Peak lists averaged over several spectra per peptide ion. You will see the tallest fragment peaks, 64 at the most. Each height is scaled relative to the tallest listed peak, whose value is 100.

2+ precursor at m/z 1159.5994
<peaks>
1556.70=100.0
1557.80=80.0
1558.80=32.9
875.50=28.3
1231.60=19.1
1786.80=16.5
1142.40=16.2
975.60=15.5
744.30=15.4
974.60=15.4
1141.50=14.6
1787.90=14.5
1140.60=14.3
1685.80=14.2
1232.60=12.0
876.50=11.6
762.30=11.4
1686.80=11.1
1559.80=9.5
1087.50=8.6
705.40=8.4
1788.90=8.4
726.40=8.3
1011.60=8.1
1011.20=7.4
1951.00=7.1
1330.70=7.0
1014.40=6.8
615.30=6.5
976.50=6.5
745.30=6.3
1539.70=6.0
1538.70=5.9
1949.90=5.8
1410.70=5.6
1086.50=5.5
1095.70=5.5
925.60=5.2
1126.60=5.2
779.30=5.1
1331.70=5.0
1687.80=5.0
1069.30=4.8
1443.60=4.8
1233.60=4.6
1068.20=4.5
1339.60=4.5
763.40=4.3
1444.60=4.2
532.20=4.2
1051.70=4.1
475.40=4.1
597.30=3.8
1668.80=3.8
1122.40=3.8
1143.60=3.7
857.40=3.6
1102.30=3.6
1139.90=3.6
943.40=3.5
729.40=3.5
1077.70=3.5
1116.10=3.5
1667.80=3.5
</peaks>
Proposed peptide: PSIAYTEPEVAWVGLTEKEAK - secure, 99%
PTMs: none | Formula: C106H164N24O34 | Monoisotopic mass: 2317.1842 Da | Cleavages seen: 11 of 20 | Protein: Dihydrolipoyl dehydrogenase (lpdA, P0A9P0) | Location: 348-368
Assignments: 1556.70 y14; 1557.80 y14 isotope; 875.50 y8; 1231.60 y11; 1786.80 y16; 975.60 y17(2+); 744.30 b7-H2O; 974.60 y9; 1787.90 y16 isotope; 1140.60 b11-H2O; 1685.80 y15; 1232.60 y11 isotope; 876.50 y8 isotope; 762.30 b7; 1686.80 y15 isotope; 1087.50 b10; 705.40 y6; 1011.20 y18(2+); 1951.00 y17 isotope; 1330.70 y12; 615.30 b6-H2O; 745.30 b7-H2O isotope; 1538.70 y14-H2O; 1949.90 y17; 1331.70 y12 isotope; 1443.60 b13; 763.40 b7 isotope; 1444.60 b13 isotope; 532.20 b5; 475.40 y4; 857.40 y8-H2O; 1667.80 y15-H2O

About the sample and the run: The sample was taken from Escherichia coli. Fragmentation = CID. Expect fragment mass errors of up to 0.5 m/z.